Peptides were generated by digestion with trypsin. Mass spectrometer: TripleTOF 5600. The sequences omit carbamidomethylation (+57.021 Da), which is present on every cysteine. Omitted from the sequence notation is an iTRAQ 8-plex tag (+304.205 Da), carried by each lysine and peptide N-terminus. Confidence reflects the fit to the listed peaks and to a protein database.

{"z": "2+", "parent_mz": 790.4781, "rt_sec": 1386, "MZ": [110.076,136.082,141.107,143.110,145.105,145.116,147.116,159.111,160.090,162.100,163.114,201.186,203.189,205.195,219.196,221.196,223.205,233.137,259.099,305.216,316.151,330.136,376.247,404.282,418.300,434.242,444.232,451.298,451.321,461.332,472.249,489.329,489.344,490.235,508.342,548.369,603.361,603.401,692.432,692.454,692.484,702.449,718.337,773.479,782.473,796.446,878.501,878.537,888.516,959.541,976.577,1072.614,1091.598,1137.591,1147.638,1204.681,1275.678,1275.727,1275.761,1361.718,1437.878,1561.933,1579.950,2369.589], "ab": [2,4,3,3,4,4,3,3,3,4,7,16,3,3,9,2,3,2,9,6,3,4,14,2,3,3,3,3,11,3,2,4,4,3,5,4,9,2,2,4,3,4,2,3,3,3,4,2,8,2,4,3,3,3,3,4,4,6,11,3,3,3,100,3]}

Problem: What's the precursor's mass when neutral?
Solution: First m/z − 1.00728, then × 2: 1578.942 Da.

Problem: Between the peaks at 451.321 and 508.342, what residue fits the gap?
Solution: Between the peaks lies a gap of 57.021, matching glycine (G), for which the residue mass is 57.021.

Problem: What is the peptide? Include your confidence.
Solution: ALNVADALGK, probability 99%

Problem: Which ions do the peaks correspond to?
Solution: 451.32 y1+, 508.34 y2+, 692.45 y4+, 878.54 y6+, 376.25 b1+, 489.33 b2+, 702.45 b4+, 773.48 b5+, 888.52 b6+, 959.54 b7+, 1072.61 b8+, 461.33 a2+, 1579.95 precursor+

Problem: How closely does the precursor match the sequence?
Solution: The calculated value is m/z 790.4850, and the resulting error is -8.7 ppm.

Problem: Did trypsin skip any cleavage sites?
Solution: Zero missed sites.

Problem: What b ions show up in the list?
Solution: b1, b2, b4, b5, b6, b7 and b8.